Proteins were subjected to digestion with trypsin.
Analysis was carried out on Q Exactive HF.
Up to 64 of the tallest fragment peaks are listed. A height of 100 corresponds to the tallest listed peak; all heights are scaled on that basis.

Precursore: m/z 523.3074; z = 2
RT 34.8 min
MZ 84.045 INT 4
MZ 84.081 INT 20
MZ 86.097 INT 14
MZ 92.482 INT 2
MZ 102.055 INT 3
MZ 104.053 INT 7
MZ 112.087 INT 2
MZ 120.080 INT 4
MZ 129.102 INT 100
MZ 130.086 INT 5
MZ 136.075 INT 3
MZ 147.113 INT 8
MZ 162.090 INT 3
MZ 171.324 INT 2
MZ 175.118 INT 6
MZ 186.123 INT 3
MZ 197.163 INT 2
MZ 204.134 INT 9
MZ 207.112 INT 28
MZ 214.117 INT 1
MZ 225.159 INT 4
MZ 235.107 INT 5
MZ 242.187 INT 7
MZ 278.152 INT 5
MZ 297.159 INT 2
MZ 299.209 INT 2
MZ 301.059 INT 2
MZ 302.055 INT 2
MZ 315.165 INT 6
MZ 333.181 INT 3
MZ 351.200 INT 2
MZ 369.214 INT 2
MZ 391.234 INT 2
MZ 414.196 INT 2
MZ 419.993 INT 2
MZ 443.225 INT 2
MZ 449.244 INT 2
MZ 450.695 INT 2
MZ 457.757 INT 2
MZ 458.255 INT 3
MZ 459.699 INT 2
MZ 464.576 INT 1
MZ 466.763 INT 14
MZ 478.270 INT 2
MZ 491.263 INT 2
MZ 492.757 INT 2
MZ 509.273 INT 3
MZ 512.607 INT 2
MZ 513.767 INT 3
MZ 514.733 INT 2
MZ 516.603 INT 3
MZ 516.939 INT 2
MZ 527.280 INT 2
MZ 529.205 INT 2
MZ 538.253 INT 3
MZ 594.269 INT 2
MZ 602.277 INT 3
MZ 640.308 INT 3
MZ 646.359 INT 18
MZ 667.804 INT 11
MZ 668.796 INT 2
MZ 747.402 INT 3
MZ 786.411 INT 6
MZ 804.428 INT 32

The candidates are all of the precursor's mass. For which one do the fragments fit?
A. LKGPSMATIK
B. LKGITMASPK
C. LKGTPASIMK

C. Matched b and y ions: 7 for A, 6 for B and 10 for C.

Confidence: almost certain, 99%
Ion assignments: immonium K-NH3 = 84.081 | immonium L/I = 86.097 | immonium M = 104.053 | y(1)-H2O = 129.102 | y(1)-NH3 = 130.086 | y(1) = 147.113 | b(2)-NH3 = 225.159 | b(2) = 242.187 | y(2) = 278.152 | b(3) = 299.209 | y(6)-NH3(2+) = 315.165 | internal PASI = 369.214 | y(3) = 391.234 | y(9)-H2O(2+) = 457.757 | y(9)-NH3(2+) = 458.255 | y(9)(2+) = 466.763 | y(4) = 478.270 | y(6) = 646.359 | y(7) = 747.402 | y(8)-H2O = 786.411 | y(8) = 804.428